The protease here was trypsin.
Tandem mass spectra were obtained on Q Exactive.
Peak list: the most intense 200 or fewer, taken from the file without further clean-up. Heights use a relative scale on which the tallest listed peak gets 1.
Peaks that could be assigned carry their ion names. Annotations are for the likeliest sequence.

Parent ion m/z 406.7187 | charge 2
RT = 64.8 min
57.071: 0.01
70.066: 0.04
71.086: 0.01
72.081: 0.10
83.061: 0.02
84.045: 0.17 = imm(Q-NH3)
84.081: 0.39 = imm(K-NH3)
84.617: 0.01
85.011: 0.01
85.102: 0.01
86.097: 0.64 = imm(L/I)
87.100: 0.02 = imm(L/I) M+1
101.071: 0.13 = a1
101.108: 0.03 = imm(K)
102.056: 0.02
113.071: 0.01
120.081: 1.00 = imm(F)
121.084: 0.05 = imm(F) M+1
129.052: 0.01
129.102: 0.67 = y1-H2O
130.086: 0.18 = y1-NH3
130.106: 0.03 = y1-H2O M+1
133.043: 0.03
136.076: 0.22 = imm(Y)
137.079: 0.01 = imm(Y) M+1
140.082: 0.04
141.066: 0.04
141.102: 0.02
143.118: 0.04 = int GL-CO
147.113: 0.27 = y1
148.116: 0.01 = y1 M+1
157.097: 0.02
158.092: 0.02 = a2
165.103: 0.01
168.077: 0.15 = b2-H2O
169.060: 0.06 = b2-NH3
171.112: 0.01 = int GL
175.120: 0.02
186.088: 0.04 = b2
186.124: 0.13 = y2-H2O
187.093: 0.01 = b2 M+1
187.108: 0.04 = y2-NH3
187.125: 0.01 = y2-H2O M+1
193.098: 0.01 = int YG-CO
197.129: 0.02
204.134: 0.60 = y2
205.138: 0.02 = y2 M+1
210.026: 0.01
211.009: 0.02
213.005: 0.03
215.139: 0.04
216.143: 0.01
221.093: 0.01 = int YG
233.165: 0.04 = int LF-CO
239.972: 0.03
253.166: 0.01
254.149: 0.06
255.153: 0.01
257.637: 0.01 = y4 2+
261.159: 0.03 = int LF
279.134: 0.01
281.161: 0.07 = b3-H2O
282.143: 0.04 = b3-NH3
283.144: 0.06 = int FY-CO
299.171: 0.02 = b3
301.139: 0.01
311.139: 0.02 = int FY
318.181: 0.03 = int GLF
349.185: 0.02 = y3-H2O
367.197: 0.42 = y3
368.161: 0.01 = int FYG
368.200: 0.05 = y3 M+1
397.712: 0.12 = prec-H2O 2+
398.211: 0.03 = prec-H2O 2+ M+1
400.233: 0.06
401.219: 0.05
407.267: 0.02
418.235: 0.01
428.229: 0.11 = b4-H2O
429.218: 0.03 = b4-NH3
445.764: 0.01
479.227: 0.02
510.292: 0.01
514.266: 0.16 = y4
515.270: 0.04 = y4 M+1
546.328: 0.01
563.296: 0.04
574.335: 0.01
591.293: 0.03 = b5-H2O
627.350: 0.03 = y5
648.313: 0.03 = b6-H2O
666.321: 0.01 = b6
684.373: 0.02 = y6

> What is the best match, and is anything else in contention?
1. QGLFYGK [firm, 99%]

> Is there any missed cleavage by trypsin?
Zero missed sites.

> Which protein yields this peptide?
Chromosome passenger complex (CPC) protein INCENP N terminal (LtaPh_3539500, A0A640KUY9, Leishmania tarentolae), residues 341 to 347.